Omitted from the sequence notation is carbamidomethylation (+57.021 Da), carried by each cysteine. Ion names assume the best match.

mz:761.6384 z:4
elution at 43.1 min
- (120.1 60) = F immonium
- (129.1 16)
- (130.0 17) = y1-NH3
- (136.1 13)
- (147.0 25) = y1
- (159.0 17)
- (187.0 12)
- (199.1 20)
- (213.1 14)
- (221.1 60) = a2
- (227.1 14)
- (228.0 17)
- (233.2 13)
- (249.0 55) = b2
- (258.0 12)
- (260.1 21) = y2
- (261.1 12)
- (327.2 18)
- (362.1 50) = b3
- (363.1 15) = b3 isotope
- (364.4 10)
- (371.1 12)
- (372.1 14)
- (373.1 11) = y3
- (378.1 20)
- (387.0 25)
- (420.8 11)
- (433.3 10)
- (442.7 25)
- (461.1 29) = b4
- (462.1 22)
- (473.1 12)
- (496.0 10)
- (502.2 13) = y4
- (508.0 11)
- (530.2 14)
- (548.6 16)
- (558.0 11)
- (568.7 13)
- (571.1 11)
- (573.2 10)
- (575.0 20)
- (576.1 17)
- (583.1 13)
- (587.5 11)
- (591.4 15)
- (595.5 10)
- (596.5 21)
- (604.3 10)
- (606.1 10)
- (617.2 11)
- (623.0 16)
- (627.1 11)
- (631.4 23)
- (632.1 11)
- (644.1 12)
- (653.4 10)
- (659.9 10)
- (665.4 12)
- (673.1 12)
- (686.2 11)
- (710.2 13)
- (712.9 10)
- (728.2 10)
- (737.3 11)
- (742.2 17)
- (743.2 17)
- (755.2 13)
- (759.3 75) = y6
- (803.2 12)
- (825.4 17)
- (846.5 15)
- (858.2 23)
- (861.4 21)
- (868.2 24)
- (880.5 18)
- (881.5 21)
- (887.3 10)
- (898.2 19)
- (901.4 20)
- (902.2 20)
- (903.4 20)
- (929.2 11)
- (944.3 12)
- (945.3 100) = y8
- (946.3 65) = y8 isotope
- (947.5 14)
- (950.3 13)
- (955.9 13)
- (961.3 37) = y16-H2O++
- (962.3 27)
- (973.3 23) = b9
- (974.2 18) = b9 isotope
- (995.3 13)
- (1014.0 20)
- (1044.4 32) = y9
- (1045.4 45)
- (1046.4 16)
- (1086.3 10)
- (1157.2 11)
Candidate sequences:
1. TFLVNPTEAMQENYTFLVSVQEEILK, 99%
Molecular formula: C138H215N31O44S; Share of listed intensity explained: 36%; Bonds covered: 11 of 25; Protein match: FACT complex subunit spt16 (dre4, Q8IRG6); Protein positions: 290-315; Organism: Drosophila melanogaster; Precursor neutral mass: 3042.524 Da; Order not shown by the fragments: T1-F2, N5-A9, M10-L17, S19-V20, Q21-E22

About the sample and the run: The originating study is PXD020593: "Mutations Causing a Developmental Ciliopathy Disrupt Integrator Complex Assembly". The study's record names Drosophila melanogaster and Homo sapiens. Experimental condition: strain: S2. Peptides were produced with trypsin as the protease. The mass spectrometer used for acquisition was Orbitrap Fusion. Fragment masses are of low resolution, good to about 0.5 m/z.